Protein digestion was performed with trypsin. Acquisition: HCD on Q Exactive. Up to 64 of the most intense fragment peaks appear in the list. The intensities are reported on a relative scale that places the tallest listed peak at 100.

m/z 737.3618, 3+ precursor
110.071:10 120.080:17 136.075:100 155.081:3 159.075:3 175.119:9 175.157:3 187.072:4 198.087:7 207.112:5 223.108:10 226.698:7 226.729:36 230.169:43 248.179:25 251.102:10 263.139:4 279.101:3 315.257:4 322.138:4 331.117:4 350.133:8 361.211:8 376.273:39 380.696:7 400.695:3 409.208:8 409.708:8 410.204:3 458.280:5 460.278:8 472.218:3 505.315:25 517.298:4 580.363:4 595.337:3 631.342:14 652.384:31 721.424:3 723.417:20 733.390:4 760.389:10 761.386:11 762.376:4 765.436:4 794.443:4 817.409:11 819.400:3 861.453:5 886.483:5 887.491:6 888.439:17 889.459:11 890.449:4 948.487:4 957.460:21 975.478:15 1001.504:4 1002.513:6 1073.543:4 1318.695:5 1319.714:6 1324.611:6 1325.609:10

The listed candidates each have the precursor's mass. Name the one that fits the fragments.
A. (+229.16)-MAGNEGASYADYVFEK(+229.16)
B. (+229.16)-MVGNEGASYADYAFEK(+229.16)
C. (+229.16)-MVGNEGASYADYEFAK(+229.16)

Candidate B: (+229.16)-MVGNEGASYADYAFEK(+229.16). The matched b and y ions number 4 for A, 15 for B and 13 for C.

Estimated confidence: secure
Identified fragments:
m/z 120.080: imm. F
m/z 136.075: imm. Y
m/z 159.075: int. AS
m/z 187.072: int. EG
m/z 223.108: int. SY-CO
m/z 230.169: whole tag
m/z 251.102: int. SY
m/z 279.101: int. DY
m/z 322.138: int. ASY
m/z 350.133: int. YAD
m/z 361.211: b1
m/z 376.273: y1
m/z 460.278: b2
m/z 505.315: y2
m/z 517.298: b3
m/z 631.342: b4
m/z 652.384: y3
m/z 723.417: y4
m/z 760.389: b5
m/z 817.409: b6
m/z 886.483: y5
m/z 888.439: b7
m/z 957.460: b8-H2O
m/z 975.478: b8
m/z 1001.504: y6
m/z 1324.611: b11
m/z 1325.609: b11+i